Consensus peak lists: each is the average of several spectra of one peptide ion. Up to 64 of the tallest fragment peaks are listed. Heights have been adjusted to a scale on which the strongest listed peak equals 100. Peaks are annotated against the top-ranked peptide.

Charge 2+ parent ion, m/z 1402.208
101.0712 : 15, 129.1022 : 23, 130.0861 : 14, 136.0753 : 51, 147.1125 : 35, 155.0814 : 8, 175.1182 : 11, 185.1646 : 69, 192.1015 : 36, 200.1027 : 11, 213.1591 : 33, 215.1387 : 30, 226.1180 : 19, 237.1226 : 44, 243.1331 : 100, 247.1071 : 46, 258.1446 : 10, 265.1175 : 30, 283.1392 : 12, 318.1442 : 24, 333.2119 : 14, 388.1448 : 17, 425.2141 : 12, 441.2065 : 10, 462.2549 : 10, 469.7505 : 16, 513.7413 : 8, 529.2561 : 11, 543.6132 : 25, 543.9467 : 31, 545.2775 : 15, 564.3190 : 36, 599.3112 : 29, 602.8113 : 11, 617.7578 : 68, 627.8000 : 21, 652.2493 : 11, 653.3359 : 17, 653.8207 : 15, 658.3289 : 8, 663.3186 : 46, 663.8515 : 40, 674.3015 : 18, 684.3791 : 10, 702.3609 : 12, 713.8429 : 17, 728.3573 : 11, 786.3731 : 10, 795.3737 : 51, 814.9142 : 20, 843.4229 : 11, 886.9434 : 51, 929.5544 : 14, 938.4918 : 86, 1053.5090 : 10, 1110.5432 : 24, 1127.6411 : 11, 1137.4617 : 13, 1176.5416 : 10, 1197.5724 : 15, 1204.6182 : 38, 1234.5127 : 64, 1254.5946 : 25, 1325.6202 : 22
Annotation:
- 147.1125: y1 +K
- 333.2119: y3 +SV
- 462.2549: y4 +E
- 599.3112: y5 +H
- 728.3573: y6 +E
- 938.4918: y8 +PL
- 1053.5090: y9 +D
- 1110.5432: y10 +G
- 1197.5724: y11 +S
- 1254.5946: y12 +G
- 627.8000: y12++
- 1325.6202: y13 +A
- 663.3186: y13++
- 713.8429: y14++ +T
- 795.3737: y15++ +Y
- 129.1022: y1-H2O
- 130.0861: y1-NH3
- 786.3731: y15-H2O++
- 101.0712: immonium Q
- 136.0753: immonium Y
Peptide: M[Oxidation]FPQILVNVRYTAGSGDPLEHESVK (secure)
Monoisotopic mass: 2802.4011 Da; Share of listed intensity explained: 32%; Cleavages seen: 13 of 24; Species: Escherichia coli; Order not fixed by the main ion series: M1-R10, P18-L19, S23-V24

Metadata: Sample origin: Escherichia coli. The fragments were produced by HCD.